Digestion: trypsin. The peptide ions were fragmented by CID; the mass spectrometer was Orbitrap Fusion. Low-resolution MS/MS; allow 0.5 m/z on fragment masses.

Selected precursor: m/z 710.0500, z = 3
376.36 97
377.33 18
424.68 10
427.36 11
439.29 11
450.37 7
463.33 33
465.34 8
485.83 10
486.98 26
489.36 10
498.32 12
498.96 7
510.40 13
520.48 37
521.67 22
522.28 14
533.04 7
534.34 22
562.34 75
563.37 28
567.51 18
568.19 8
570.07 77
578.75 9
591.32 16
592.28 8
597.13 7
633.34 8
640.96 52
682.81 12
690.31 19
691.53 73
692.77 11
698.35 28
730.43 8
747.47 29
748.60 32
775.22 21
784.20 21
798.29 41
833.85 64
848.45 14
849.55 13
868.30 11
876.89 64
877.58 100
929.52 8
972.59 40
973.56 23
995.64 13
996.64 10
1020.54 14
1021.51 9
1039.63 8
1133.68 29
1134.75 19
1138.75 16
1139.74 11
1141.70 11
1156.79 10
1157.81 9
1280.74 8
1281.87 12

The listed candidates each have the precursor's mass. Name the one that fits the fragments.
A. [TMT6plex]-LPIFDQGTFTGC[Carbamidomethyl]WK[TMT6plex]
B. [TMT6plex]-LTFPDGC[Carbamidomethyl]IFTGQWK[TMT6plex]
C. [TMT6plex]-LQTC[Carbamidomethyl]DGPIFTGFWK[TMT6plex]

Choose B, [TMT6plex]-LTFPDGC[Carbamidomethyl]IFTGQWK[TMT6plex]. Matched b and y ions: 2 for A, 12 for B and 4 for C.

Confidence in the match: 0.99
Peak identities: y1 (376.36), y1 isotope (377.33), y6^2 (498.32), y2 (562.34), b8^2 (567.51), b3 (591.32), b3 isotope (592.28), b9^2 (640.96), y3 (690.31), b10^2 (691.53), y4-NH3 (730.43), y4 (747.47), b12^2 (784.20), y5 (848.45), b13^2 (876.89), y6 (995.64), y6 isotope (996.64), b7 (1020.54), b7 isotope (1021.51), b8 (1133.68), b8 isotope (1134.75), b9 (1280.74)